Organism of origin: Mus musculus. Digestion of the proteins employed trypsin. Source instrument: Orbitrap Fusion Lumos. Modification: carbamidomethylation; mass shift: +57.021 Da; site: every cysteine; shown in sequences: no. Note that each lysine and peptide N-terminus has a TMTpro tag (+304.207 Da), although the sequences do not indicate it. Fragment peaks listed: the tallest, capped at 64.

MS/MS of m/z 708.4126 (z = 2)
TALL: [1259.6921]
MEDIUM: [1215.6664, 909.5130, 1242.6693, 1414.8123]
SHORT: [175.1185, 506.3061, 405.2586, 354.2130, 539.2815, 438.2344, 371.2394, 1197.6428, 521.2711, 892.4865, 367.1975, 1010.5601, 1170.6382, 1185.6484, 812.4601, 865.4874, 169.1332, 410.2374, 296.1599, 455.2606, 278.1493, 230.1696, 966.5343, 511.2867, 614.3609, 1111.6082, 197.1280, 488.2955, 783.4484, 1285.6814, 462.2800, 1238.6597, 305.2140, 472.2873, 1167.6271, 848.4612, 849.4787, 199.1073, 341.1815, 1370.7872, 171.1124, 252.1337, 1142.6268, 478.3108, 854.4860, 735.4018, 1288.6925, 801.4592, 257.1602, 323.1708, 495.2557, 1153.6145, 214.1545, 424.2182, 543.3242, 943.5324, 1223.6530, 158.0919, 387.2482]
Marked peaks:
175.1185 → y1
371.2394 → y3
472.2873 → y4
543.3242 → y5
614.3609 → y6
812.4601 → y8
909.5130 → y9
455.2606 → y9^2
1010.5601 → y10
1142.6268 → b9
158.0919 → y1-NH3
257.1602 → y2-NH3
354.2130 → y3-NH3
892.4865 → y9-NH3
278.1493 → internal TPP-H2O
296.1599 → internal TPP
341.1815 → internal PTAA
367.1975 → internal PPTA
438.2344 → internal PPTAA
539.2815 → internal PPTAAT
305.2140 → whole tag
Assignment: TTPPTAATPVR
Certainty: 99%
Modified residues: only the fixed ones | Chemical formula: C56[13C]7H107N15[15N]2O19 | Share of listed intensity explained: 29% | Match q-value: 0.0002 | Observed mass: 1414.811 Da